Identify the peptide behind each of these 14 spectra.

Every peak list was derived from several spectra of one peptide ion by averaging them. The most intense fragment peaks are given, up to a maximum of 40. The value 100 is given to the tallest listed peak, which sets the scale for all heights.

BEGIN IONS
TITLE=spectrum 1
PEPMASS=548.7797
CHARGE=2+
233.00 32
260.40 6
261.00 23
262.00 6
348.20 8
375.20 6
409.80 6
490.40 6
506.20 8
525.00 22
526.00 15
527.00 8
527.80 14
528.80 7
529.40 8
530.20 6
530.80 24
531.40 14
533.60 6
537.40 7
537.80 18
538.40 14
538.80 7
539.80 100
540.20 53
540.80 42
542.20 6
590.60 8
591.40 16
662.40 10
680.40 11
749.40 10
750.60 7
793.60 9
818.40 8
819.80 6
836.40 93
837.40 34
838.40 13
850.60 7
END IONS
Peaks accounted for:
* 375.20 = y3
* 490.40 = y4
* 591.40 = y5
* 662.40 = y6
* 749.40 = y7
* 836.40 = y8
* 261.00 = b2
* 348.20 = b3
* 506.20 = b5
* 818.40 = y8-H2O
* 233.00 = a2
* 539.80 = p-H2O++
* 837.40 = y8 isotope
Peptide candidates:
* FLSSATDEVK (high, 99%)
Formula: C48H77N11O18

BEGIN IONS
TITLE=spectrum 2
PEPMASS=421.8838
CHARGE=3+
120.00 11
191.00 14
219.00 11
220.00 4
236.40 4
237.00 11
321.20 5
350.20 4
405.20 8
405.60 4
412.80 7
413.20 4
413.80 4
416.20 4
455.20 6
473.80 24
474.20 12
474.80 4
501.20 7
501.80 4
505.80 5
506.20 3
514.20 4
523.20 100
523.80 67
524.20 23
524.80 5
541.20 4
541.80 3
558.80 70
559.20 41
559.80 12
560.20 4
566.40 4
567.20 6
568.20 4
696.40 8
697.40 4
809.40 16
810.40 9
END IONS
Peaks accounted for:
* 567.20 = y4
* 696.40 = y5
* 809.40 = y6
* 473.80 = y7++
* 523.20 = y8++
* 558.80 = y9++
* 219.00 = b2
* 455.20 = b4
* 191.00 = a2
* 120.00 = Imm-F
* 810.40 = y6 isotope
Peptide candidates:
* FAVHLEEQYK (high, 99%)
Formula: C59H86N14O17

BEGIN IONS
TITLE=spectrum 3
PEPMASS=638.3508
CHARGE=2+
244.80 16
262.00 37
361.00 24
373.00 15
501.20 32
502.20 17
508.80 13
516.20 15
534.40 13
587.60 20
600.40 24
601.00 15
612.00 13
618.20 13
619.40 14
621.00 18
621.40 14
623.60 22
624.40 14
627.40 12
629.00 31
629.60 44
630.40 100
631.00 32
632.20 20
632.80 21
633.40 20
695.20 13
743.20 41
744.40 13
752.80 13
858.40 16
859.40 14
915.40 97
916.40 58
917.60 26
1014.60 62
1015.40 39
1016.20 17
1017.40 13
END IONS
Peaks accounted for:
* 373.00 = y3
* 501.20 = y5
* 630.40 = y6
* 743.20 = y7
* 858.40 = y8
* 915.40 = y9
* 1014.60 = y10
* 262.00 = b2
* 361.00 = b3
* 244.80 = b2-NH3
* 516.20 = b5-NH3
* 629.60 = p-H2O++
* 916.40 = y9 isotope
* 1015.40 = y10 isotope
Peptide candidates:
* FNVGDIEGALLK (high, 99%)
Formula: C58H94N14O18

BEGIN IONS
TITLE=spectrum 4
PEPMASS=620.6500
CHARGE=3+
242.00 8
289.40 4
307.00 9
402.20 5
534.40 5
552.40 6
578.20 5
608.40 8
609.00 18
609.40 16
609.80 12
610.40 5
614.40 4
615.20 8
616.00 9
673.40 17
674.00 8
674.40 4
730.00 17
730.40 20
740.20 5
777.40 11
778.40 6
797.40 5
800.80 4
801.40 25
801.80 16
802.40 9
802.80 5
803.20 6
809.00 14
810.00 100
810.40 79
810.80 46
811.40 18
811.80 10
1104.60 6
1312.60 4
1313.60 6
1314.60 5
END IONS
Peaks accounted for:
* 307.00 = y2
* 578.20 = y4
* 552.40 = y9++
* 609.00 = y10++
* 673.40 = y11++
* 730.00 = y12++
* 810.00 = y13++
* 242.00 = b2
* 402.20 = b3
* 777.40 = b13++
* 800.80 = y13-H2O++
Peptide candidates:
* LQC[+57.0215]LEIPILSDRDC[+57.0215]K (high, 99%)
Formula: C78H134N22O26S2

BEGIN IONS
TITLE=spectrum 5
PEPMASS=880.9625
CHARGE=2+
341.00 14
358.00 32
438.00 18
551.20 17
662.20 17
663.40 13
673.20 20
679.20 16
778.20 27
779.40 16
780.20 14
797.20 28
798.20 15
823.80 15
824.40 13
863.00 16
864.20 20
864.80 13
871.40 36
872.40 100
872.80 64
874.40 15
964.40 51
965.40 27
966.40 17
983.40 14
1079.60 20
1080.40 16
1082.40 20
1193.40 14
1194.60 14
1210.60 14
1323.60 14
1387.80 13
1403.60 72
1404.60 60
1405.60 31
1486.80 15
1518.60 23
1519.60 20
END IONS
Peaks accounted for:
* 551.20 = y4
* 679.20 = y5
* 778.20 = y6
* 964.40 = y8
* 1079.60 = y9
* 1403.60 = y12
* 1518.60 = y13
* 823.80 = y14++
* 358.00 = b3
* 797.20 = b7
* 983.40 = b9
* 1082.40 = b10
* 1323.60 = b12
* 341.00 = b3-NH3
* 438.00 = b4-NH3 or y3
* 662.20 = y5-NH3 or b12++
* 1193.40 = y10 or b11-NH3
* 872.80 = p-NH3++
* 798.20 = b7 isotope
* 965.40 = y8 isotope
* 1080.40 = y9 isotope
* 1404.60 = y12 isotope
* 1519.60 = y13 isotope
Peptide candidates:
* NKDPLNDSVVQLYQK (high, 99%)
Formula: C77H125N21O26

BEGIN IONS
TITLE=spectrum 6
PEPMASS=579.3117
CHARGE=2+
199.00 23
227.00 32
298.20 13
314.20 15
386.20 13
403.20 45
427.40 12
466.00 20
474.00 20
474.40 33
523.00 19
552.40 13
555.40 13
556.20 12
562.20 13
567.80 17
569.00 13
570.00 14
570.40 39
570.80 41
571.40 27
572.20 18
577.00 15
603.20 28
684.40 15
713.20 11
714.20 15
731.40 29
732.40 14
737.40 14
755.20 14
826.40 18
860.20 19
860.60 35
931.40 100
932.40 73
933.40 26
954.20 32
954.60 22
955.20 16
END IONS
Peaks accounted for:
* 403.20 = y4
* 474.40 = y5
* 603.20 = y6
* 731.40 = y7
* 860.60 = y8
* 931.40 = y9
* 523.00 = y10++
* 227.00 = b2
* 298.20 = b3
* 427.40 = b4
* 555.40 = b5
* 684.40 = b6
* 755.20 = b7
* 826.40 = b8
* 954.60 = b9
* 314.20 = y3-H2O
* 386.20 = y4-NH3
* 737.40 = b7-H2O
* 199.00 = a2
* 570.40 = p-H2O++
* 732.40 = y7 isotope
* 932.40 = y9 isotope
Peptide candidates:
* LLAEQEAAQGK (high, 99%)
Formula: C49H84N14O18

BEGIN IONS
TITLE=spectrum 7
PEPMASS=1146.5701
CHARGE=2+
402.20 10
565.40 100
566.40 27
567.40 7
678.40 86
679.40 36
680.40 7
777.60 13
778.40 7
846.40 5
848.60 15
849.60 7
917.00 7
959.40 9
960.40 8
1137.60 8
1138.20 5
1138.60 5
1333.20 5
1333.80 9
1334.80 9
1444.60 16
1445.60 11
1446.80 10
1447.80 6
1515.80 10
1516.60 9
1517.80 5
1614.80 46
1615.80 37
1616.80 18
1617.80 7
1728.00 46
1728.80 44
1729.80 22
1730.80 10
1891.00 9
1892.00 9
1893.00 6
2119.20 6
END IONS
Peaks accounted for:
* 402.20 = y4
* 565.40 = y5
* 678.40 = y6
* 777.60 = y7
* 848.60 = y8
* 1333.80 = y12
* 917.00 = y17++
* 846.40 = b8
* 959.40 = b9
* 1444.60 = b13
* 1515.80 = b14
* 1614.80 = b15
* 1728.00 = b16
* 1891.00 = b17
* 1137.60 = p-H2O++
* 566.40 = y5 isotope
* 679.40 = y6 isotope
* 778.40 = y7 isotope
* 849.60 = y8 isotope
* 1334.80 = y12 isotope
* 1445.60 = b13 isotope
* 1615.80 = b15 isotope
* 1728.80 = b16 isotope
* 1892.00 = b17 isotope
Peptide candidates:
* Q[-17.0265]GQYSPMAIEEQVAVIYAGVR (fairly high, 90%)
Formula: C102H158N26O32S

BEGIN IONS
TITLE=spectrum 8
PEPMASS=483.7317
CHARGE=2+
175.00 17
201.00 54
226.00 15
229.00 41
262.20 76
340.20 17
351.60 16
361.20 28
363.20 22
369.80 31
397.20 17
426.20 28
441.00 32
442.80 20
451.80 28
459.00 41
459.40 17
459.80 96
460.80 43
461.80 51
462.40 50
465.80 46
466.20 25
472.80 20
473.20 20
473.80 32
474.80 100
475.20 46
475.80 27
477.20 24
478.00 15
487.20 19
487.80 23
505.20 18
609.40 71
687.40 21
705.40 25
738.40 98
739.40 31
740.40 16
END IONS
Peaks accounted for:
* 175.00 = y1
* 262.20 = y2
* 361.20 = y3
* 462.40 = y4
* 609.40 = y5
* 738.40 = y6
* 369.80 = y6++
* 426.20 = y7++
* 229.00 = b2
* 505.20 = b4
* 705.40 = b6
* 340.20 = b3-H2O
* 487.20 = b4-H2O
* 687.40 = b6-H2O
* 201.00 = a2
* 474.80 = p-H2O++
* 739.40 = y6 isotope
Peptide candidates:
* DLEM[+15.9949]TVSR (high, 99%)
Formula: C38H67N11O16S

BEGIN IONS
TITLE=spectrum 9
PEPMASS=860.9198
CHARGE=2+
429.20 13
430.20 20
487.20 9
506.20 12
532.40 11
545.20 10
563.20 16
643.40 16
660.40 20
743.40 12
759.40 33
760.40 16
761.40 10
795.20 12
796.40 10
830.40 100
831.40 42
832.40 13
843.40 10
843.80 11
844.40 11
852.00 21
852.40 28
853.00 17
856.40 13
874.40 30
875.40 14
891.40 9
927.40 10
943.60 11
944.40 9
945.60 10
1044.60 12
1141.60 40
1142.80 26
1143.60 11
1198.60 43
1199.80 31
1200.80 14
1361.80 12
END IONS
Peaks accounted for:
* 532.40 = y5
* 660.40 = y6
* 759.40 = y7
* 830.40 = y8
* 943.60 = y9
* 1044.60 = y10
* 1141.60 = y11
* 1198.60 = y12
* 1361.80 = y13
* 891.40 = b9
* 643.40 = y6-NH3
* 506.20 = b5-NH3
* 563.20 = b6-NH3
* 874.40 = b9-NH3
* 852.00 = p-H2O++
* 760.40 = y7 isotope
* 831.40 = y8 isotope
* 875.40 = b9-NH3 isotope
Peptide candidates:
* MGGNYGPTIAVQNEAAK (high, 99%)
Formula: C73H117N21O25S

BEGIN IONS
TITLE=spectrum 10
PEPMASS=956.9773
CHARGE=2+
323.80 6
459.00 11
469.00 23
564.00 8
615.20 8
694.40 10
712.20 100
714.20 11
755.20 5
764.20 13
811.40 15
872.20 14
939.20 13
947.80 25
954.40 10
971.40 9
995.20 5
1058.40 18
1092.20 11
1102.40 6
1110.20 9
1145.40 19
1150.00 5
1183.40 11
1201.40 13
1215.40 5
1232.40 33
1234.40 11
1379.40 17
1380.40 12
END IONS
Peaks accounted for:
* 459.00 = y4
* 615.20 = y6
* 712.20 = y7
* 811.40 = y8
* 971.40 = y9
* 1058.40 = y10
* 1145.40 = y11
* 1232.40 = y12
* 1379.40 = y13
* 764.20 = y14++
* 872.20 = y16++
* 1102.40 = b10
* 1201.40 = b11
* 694.40 = y7-H2O
* 954.40 = y9-NH3
* 1215.40 = y12-NH3
* 1183.40 = b11-H2O
* 947.80 = p-H2O++
* 1380.40 = y13 isotope
Peptide candidates:
* AVSEFFSSSC[+57.0215]VPGVSKPK (high, 99%)
Formula: C85H133N21O27S

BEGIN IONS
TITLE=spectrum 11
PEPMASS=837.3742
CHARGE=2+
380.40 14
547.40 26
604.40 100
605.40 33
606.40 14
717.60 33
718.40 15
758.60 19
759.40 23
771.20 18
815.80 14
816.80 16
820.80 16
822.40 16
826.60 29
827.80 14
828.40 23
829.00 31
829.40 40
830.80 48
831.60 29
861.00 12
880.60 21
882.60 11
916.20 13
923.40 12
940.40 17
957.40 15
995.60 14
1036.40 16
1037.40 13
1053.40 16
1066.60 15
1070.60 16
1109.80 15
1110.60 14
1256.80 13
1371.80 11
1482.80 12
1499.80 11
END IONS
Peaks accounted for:
* 604.40 = y5
* 717.60 = y6
* 880.60 = y7
* 1109.80 = y9
* 1256.80 = y10
* 1371.80 = y11
* 957.40 = b8
* 1070.60 = b9
* 1499.80 = b13
* 940.40 = b8-NH3
* 1053.40 = b9-NH3
* 1482.80 = b13-NH3
* 547.40 = y4 or b5-H2O
* 828.40 = p-H2O++
* 605.40 = y5 isotope
* 718.40 = y6 isotope
Peptide candidates:
* GNMDFDNYIGC[+57.0215]LVR (high, 99%)
Formula: C71H108N20O23S2

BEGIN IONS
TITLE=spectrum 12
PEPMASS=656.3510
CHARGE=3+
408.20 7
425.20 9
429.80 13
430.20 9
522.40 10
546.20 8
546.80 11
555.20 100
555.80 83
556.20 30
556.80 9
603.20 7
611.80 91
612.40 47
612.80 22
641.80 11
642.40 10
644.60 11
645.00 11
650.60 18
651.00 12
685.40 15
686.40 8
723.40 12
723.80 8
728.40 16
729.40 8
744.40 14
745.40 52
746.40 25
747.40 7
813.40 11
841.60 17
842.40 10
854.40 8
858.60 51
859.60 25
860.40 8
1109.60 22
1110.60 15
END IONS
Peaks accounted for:
* 408.20 = y3
* 522.40 = y4
* 685.40 = y5
* 813.40 = y6
* 1109.60 = y9
* 555.20 = y9++
* 611.80 = y10++
* 745.40 = b6
* 858.60 = b7
* 641.80 = b11++
* 723.40 = b12++
* 854.40 = b14++
* 728.40 = b6-NH3
* 841.60 = b7-NH3
* 650.60 = p-H2O+++
* 686.40 = y5 isotope
* 729.40 = b6-NH3 isotope
* 746.40 = b6 isotope
* 842.40 = b7-NH3 isotope
* 859.60 = b7 isotope
* 1110.60 = y9 isotope
Peptide candidates:
* ILYQNIIPAQQYNFNK (fairly high, 90%)
Formula: C92H139N23O25

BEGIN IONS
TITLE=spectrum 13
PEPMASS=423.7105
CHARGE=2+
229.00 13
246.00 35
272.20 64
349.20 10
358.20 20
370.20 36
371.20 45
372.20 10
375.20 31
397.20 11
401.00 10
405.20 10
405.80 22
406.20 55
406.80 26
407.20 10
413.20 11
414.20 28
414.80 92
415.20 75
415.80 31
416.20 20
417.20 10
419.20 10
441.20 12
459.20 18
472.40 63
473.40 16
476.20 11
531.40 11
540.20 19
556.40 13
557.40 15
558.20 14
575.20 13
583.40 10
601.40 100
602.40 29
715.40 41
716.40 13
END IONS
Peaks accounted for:
* 272.20 = y2
* 371.20 = y3
* 472.40 = y4
* 601.40 = y5
* 715.40 = y6
* 246.00 = b2
* 375.20 = b3
* 476.20 = b4
* 575.20 = b5
* 229.00 = b2-NH3
* 459.20 = b4-NH3
* 358.20 = b3-NH3 or y6++
* 414.80 = p-H2O++
* 372.20 = y3 isotope
* 473.40 = y4 isotope
* 602.40 = y5 isotope
* 716.40 = y6 isotope
Peptide candidates:
* MNETVPR (high, 99%)
Formula: C34H59N11O12S

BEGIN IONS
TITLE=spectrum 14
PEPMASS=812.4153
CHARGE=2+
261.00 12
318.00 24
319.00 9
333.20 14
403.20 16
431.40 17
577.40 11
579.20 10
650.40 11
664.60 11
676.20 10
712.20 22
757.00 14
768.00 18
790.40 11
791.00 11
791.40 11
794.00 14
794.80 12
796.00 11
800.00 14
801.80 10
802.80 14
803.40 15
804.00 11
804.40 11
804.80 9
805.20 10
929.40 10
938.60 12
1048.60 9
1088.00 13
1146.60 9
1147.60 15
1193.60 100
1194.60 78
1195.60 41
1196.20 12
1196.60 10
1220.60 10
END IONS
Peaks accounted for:
* 333.20 = y3
* 577.40 = y5
* 676.20 = y6
* 791.40 = y7
* 938.60 = y8
* 1193.60 = y11
* 261.00 = b2
* 318.00 = b3
* 431.40 = b4
* 403.20 = a4
* 803.40 = p-H2O++
* 1194.60 = y11 isotope
Peptide candidates:
* M[+15.9949]LGLPSAFDVMLTGR (high, 99%)
Formula: C71H118N18O21S2

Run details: The sample originates from Danio rerio. These are CID spectra. Low-resolution MS/MS; allow 0.5 m/z on fragment masses.